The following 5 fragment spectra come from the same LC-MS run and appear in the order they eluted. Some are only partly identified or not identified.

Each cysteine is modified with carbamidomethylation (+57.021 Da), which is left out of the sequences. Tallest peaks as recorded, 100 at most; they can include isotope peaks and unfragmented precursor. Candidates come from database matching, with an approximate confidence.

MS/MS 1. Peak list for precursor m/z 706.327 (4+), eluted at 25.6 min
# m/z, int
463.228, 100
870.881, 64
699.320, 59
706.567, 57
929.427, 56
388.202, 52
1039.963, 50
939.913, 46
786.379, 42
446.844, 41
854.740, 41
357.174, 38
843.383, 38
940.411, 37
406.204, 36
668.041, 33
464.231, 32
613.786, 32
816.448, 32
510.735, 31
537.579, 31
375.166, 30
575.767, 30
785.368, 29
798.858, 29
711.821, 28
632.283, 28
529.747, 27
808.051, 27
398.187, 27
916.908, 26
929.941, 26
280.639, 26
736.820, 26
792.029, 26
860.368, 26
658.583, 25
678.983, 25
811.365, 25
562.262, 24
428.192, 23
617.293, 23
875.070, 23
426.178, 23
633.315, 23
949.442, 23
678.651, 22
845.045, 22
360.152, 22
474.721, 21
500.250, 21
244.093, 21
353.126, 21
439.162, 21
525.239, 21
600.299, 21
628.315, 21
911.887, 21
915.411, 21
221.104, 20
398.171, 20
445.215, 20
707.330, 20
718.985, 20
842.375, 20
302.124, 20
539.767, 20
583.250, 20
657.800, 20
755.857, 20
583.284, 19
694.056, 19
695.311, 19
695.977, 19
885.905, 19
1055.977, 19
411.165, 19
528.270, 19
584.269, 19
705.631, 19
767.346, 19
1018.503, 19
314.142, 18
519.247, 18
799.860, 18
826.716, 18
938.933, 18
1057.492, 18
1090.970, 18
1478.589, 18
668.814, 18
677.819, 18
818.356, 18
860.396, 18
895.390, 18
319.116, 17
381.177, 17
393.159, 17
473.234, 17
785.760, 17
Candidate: SGQSSRGERHGSSSGSSSRYGQHGSGSR
Reliability: 90%
Assigned peaks:
b4 360.152
y4-H2O 388.202
y4 406.204
y5-H2O 445.215
y5 463.228
y5 M+1 464.231
b9^2 473.234
y9^2 474.721
y6-NH3 583.250
b12^2 613.786
y20^3 678.651
y20^3 M+1 678.983
y14^2 711.821
y8-H2O 767.346
y8 785.368
y16^2 798.858
y17^2 842.375
y18^2 870.881
b19-NH3^2 929.427

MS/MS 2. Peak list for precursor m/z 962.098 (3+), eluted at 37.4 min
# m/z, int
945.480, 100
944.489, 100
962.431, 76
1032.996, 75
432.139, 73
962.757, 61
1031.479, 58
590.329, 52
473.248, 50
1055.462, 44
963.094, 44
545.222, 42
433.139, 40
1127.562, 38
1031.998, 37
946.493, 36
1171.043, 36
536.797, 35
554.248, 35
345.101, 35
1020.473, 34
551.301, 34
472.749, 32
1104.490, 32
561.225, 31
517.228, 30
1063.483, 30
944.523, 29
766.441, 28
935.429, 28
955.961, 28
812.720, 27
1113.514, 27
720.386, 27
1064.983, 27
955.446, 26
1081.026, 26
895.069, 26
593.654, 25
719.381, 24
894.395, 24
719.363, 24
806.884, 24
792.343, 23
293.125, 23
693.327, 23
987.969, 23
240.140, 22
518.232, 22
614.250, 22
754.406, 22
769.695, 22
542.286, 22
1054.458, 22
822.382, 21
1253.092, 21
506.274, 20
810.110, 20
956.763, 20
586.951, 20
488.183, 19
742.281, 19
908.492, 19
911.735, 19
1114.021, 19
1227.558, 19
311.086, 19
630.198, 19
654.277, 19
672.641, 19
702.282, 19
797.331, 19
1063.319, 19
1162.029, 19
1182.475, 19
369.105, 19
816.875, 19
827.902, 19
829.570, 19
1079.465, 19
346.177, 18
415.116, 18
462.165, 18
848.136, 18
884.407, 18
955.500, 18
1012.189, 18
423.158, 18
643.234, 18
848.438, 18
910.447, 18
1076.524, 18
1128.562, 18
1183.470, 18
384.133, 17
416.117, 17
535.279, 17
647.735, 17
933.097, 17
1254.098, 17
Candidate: SNDDLDVSESKGCM(ox)EEKPQEVQTSR
Reliability: 90%
Assigned peaks:
y3-NH3 346.177
b4-NH3 415.116
b4 432.139
b4 M+1 433.139
y8^2 472.749
y4-H2O 473.248
a5 517.228
y9^2 536.797
b5 545.222
y5 590.329
b6-NH3 643.234
y6 719.363
b7-NH3 742.281
y23^3 895.069
y8 944.489
y16^2 955.446
y18-CH4SO^2 1031.479
y18-H2O^2 1054.458
y18^2 1063.483
y19-NH3^2 1104.490
y20-NH3^2 1162.029

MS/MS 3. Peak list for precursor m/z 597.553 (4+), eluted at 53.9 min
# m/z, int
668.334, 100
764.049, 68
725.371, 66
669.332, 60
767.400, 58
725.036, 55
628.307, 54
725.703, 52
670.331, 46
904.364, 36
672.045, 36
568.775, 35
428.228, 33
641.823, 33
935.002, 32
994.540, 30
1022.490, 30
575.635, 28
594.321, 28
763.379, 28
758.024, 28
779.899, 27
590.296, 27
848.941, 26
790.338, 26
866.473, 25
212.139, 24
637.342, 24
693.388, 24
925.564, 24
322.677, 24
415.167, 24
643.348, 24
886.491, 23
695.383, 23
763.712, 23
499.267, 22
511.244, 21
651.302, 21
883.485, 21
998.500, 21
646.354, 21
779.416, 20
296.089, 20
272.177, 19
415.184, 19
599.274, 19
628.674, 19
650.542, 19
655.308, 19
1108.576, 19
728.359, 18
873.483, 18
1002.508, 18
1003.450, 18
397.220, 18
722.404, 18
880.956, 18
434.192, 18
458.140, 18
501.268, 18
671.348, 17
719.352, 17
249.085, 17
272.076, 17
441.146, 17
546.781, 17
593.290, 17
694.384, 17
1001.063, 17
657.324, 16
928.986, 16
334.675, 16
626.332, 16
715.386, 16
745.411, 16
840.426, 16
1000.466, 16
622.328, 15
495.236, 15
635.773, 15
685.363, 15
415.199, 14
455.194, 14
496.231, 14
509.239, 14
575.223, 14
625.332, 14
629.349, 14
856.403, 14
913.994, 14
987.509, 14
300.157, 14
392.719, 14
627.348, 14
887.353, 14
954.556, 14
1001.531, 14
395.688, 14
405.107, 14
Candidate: VDCEAVRGDIFNQVVPRCPR
Reliability: 99%
Assigned peaks:
y2 272.177
int EAV 300.157
y5-NH3^2 334.675
y6^2 392.719
y3-NH3 415.184
int VRGD 428.228
b5 575.223
precursor-NH3^4 593.290
y16^3 628.674
y5-NH3 668.334
y5-NH3 M+1 669.332
y5-NH3 M+2 670.331
y5 685.363
y11^2 693.388
y18^3 725.036
y18^3 M+1 725.371
y18^3 M+2 725.703
y19^3 763.379
y19^3 M+1 763.712
y6-NH3 767.400
y13^2 779.416
y14-NH3^2 848.941
y7-NH3 866.473
y7 883.485
y8-NH3 994.540
y17-NH3^2 998.500
y9-NH3 1108.576

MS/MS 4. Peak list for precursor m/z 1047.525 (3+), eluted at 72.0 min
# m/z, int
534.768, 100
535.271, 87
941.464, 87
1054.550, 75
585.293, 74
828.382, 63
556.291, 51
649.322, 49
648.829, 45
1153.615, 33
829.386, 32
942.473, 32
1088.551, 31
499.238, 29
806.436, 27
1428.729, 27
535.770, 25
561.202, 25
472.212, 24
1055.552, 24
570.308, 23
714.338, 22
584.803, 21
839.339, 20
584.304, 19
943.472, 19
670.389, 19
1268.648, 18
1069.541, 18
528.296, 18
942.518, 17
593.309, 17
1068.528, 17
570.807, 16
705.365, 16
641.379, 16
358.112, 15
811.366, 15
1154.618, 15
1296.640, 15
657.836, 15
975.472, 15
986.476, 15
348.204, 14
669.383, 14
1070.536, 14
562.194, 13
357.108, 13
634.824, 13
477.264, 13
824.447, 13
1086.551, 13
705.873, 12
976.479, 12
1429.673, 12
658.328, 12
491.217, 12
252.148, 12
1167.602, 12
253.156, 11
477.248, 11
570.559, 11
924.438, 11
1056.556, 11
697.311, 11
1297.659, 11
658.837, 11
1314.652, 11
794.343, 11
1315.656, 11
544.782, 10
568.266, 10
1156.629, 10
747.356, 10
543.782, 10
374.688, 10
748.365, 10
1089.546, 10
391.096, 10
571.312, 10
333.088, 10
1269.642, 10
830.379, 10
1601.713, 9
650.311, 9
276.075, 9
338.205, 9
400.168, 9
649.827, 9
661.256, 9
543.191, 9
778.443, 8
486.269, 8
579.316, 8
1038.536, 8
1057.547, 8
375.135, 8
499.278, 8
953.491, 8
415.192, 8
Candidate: EPLPHLHFDVELLGDCDVIINELCHR
Reliability: 99%
Assigned peaks:
int GDC 333.088
int LPH 348.204
int CDV 375.135
int DCD 391.096
y3 472.212
b8-H2O^2 477.248
b8^2 486.269
int FDVE 491.217
b9-H2O^2 534.768
b9-H2O^2 M+1 535.271
b9-H2O^2 M+2 535.770
b9^2 543.782
b5-H2O 556.291
y4-NH3 568.266
b10-H2O^2 584.304
b10-H2O^2 M+1 584.803
y4 585.293
b10^2 593.309
y10^2 634.824
b11-H2O^2 648.829
b11^2 657.836
b6-H2O 669.383
y5-NH3 697.311
b12-H2O^2 705.365
b12-H2O^2 M+1 705.873
y5 714.338
int PHLHFD 747.356
int PHLHFD M+1 748.365
b7-H2O 806.436
y6-NH3 811.366
b7 824.447
y6 828.382
y6 M+1 829.386
y7-NH3 924.438
y7 941.464
y7 M+1 942.473
y7 M+2 943.472
b8-H2O 953.491
y8 1054.550
y8 M+1 1055.552
y8 M+2 1056.556
b9-H2O 1068.528
b9 1086.551
y9 1153.615
y9 M+1 1154.618
b10-H2O 1167.602
y10 1268.648
y10 M+1 1269.642
b11-H2O 1296.640
b11 1314.652
b11 M+1 1315.656

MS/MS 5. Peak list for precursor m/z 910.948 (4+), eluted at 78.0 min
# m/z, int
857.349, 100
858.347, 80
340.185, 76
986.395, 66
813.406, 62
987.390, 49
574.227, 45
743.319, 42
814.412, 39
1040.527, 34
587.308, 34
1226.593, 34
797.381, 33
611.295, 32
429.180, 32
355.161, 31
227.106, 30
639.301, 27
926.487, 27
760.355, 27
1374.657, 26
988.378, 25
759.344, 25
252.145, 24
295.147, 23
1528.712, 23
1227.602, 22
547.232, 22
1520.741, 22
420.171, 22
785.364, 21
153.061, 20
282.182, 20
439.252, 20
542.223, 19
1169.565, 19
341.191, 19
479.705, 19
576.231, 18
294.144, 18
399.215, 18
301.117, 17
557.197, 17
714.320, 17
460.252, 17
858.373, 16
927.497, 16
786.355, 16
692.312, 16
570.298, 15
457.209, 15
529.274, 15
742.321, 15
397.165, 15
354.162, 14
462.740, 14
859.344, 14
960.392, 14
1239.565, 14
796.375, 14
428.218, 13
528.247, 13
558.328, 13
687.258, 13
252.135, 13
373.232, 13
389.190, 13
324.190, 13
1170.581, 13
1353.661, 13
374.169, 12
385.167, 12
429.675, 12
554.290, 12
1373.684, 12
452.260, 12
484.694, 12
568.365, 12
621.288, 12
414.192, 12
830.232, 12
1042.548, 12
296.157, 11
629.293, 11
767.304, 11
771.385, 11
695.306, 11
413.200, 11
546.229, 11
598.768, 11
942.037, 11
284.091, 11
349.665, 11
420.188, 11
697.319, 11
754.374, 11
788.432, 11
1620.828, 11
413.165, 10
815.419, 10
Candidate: MEPATAPRPDMAPELTPEEEQATKQFLEEINK
Reliability: 60%
Assigned peaks:
y4^2 252.145
b4 429.180
y26^2 1520.741

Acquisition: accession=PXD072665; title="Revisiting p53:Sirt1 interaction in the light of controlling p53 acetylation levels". The sample analysed here came from Homo sapiens. The sample: material: recombinant Sirt1; treatment: DSBU cross-linking; extract: AspN and trypsin digest. Enzyme used for proteolysis: trypsin.